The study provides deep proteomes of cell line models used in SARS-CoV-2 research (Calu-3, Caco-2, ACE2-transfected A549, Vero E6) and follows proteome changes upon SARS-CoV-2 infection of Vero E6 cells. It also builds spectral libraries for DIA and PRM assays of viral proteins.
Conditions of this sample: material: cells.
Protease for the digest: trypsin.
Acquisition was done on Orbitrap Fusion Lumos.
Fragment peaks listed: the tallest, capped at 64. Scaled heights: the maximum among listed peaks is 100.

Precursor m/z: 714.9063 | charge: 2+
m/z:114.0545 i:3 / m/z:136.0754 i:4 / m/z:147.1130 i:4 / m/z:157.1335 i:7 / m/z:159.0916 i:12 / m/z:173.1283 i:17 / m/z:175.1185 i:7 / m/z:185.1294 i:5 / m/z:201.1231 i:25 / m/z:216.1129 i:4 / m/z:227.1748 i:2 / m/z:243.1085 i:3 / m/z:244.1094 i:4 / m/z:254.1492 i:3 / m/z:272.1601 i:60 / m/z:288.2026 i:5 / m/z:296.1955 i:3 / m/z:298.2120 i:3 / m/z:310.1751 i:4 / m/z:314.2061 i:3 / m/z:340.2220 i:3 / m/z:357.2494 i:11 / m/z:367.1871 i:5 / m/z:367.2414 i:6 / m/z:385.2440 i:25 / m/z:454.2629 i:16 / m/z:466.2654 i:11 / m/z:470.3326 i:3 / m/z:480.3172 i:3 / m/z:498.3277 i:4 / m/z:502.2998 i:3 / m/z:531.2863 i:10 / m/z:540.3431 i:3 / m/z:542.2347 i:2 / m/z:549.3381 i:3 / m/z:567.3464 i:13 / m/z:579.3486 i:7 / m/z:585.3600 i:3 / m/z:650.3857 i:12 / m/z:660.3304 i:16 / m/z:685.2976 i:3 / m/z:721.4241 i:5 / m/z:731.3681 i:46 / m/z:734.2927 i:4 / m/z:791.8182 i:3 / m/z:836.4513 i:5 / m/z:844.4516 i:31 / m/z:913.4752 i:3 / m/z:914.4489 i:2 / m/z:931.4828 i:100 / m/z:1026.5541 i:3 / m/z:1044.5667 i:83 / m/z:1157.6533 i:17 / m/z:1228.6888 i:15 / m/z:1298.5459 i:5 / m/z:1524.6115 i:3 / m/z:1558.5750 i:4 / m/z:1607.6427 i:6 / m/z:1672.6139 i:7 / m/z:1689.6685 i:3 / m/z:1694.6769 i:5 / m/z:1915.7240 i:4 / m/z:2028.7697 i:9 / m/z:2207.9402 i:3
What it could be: {"SLAILSLAENEIR": 0.99}
Modifications: none
Elemental formula: C62H109N17O21
Theoretical neutral mass: 1427.7984 Da
Share of listed intensity explained: 75%
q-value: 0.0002
Observed mass: 1427.798 Da
Peak annotations:
m/z:114.0545 i:3 assignment:? / m/z:136.0754 i:4 assignment:? / m/z:147.1130 i:4 assignment:? / m/z:157.1335 i:7 assignment:internal-LA-CO / m/z:159.0916 i:12 assignment:? / m/z:173.1283 i:17 assignment:a2 / m/z:175.1185 i:7 assignment:y1 / m/z:185.1294 i:5 assignment:internal-LA / m/z:201.1231 i:25 assignment:b2 / m/z:216.1129 i:4 assignment:? / m/z:227.1748 i:2 assignment:internal-IL / m/z:243.1085 i:3 assignment:? / m/z:244.1094 i:4 assignment:? / m/z:254.1492 i:3 assignment:b3-H2O / m/z:272.1601 i:60 assignment:b3 / m/z:288.2026 i:5 assignment:y2 / m/z:296.1955 i:3 assignment:internal-ILS-H2O / m/z:298.2120 i:3 assignment:internal-LAI / m/z:310.1751 i:4 assignment:? / m/z:314.2061 i:3 assignment:internal-ILS / m/z:340.2220 i:3 assignment:? / m/z:357.2494 i:11 assignment:a4 / m/z:367.1871 i:5 assignment:? / m/z:367.2414 i:6 assignment:? / m/z:385.2440 i:25 assignment:b4 / m/z:454.2629 i:16 assignment:? / m/z:466.2654 i:11 assignment:? / m/z:470.3326 i:3 assignment:a5 / m/z:480.3172 i:3 assignment:b5-H2O / m/z:498.3277 i:4 assignment:b5 / m/z:502.2998 i:3 assignment:? / m/z:531.2863 i:10 assignment:y4 / m/z:540.3431 i:3 assignment:? / m/z:542.2347 i:2 assignment:? / m/z:549.3381 i:3 assignment:? / m/z:567.3464 i:13 assignment:b6-H2O / m/z:579.3486 i:7 assignment:? / m/z:585.3600 i:3 assignment:b6 / m/z:650.3857 i:12 assignment:? / m/z:660.3304 i:16 assignment:y5 / m/z:685.2976 i:3 assignment:? / m/z:721.4241 i:5 assignment:? / m/z:731.3681 i:46 assignment:y6 / m/z:734.2927 i:4 assignment:? / m/z:791.8182 i:3 assignment:? / m/z:836.4513 i:5 assignment:? / m/z:844.4516 i:31 assignment:y7 / m/z:913.4752 i:3 assignment:y8-H2O / m/z:914.4489 i:2 assignment:y8-NH3 / m/z:931.4828 i:100 assignment:y8 / m/z:1026.5541 i:3 assignment:y9-H2O / m/z:1044.5667 i:83 assignment:y9 / m/z:1157.6533 i:17 assignment:y10 / m/z:1228.6888 i:15 assignment:y11 / m/z:1298.5459 i:5 assignment:? / m/z:1524.6115 i:3 assignment:? / m/z:1558.5750 i:4 assignment:? / m/z:1607.6427 i:6 assignment:? / m/z:1672.6139 i:7 assignment:? / m/z:1689.6685 i:3 assignment:? / m/z:1694.6769 i:5 assignment:? / m/z:1915.7240 i:4 assignment:? / m/z:2028.7697 i:9 assignment:? / m/z:2207.9402 i:3 assignment:?